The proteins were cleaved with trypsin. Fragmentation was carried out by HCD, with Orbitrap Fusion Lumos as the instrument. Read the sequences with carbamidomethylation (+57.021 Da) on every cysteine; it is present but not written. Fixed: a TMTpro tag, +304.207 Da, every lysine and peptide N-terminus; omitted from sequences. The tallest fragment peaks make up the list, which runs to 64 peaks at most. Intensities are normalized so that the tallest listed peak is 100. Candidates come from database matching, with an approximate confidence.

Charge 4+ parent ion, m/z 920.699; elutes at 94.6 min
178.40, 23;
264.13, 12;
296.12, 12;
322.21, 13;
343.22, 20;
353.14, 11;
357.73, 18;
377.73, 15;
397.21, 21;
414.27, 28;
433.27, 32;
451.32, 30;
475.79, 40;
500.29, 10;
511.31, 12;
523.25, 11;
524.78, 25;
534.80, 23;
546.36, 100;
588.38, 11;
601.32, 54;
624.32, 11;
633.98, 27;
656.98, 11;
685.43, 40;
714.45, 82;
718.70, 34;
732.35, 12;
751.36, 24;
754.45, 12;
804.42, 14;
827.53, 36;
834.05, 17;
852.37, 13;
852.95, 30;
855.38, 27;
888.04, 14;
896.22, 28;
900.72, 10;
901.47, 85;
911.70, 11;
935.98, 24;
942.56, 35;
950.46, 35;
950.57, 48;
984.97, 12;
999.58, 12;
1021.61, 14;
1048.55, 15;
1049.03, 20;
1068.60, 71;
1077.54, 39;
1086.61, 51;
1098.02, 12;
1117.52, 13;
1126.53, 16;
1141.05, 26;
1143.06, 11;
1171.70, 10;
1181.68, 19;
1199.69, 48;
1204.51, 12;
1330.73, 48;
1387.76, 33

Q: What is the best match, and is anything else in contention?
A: QLPALDGSLMGPES[+79.9663]PPAQEEEAPVS[+79.9663]PHK
Est. probability: 0.99

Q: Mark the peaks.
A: 451.32 -> y1 | 588.38 -> y2 | 685.43 -> y3 | 343.22 -> y3++ | 1048.55 -> y6 | 524.78 -> y6++ | 950.46 -> y14++ | 633.98 -> y14+++ | 433.27 -> b1 | 546.36 -> b2 | 714.45 -> b4 | 827.53 -> b5 | 942.56 -> b6 | 999.58 -> b7 | 1086.61 -> b8 | 1199.69 -> b9 | 1330.73 -> b10 | 1387.76 -> b11 | 754.45 -> y4-H3PO4 | 377.73 -> y4-H3PO4++ | 950.57 -> y6-H3PO4 | 475.79 -> y6-H3PO4++ | 1021.61 -> y7-H3PO4 | 511.31 -> y7-H3PO4++ | 804.42 -> y12-H3PO4++ | 852.95 -> y13-H3PO4++ | 901.47 -> y14-H3PO4++ | 984.97 -> y15-H3PO4++ | 1098.02 -> y17-H3PO4++ | 1126.53 -> y18-H3PO4++ | 1068.60 -> b8-H2O | 1181.68 -> b9-H2O | 1171.70 -> a9 | 397.21 -> internal-PALD | 523.25 -> internal-PPAQE

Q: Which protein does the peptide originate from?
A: Protein KRI1 homolog (KRI1, Q8N9T8), residues 615 to 642.

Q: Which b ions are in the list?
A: b1, b2, b4, b5, b6, b7, b8, b9, b10 and b11.

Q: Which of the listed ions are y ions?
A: y1, y2, y3, y6 and y14.